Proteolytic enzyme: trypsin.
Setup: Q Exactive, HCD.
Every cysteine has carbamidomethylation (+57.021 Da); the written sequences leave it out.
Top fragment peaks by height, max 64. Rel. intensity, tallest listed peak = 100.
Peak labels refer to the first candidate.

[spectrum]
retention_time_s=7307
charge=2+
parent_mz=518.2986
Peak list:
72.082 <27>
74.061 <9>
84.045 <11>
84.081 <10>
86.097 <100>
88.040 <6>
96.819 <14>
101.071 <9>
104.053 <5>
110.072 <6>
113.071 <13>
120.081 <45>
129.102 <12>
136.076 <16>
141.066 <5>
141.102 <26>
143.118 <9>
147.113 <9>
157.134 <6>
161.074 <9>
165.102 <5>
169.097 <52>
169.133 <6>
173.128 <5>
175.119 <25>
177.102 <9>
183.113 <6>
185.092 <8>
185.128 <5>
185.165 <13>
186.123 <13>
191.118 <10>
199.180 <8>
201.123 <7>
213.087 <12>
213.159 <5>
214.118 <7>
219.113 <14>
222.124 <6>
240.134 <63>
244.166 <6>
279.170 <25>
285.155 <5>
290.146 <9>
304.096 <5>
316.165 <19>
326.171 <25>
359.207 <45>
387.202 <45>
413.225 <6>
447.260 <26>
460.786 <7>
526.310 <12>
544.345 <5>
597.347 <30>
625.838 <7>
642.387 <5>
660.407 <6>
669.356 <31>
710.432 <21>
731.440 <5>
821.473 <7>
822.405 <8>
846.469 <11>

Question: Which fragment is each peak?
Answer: 175.119 = y1, 413.225 = y3, 526.310 = y4, 597.347 = y5, 710.432 = y6, 460.786 = y8^2, 213.087 = b2, 326.171 = b3, 88.040 = a1, 185.092 = a2, 74.061 = imm. T, 86.097 = imm. L/I, 110.072 = imm. H

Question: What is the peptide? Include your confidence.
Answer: {"DPLLALTHR": "99%"}

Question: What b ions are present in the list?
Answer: b2 and b3.

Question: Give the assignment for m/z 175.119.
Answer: At m/z 175.119: y1, corresponding to the last residue (R), charge 1+.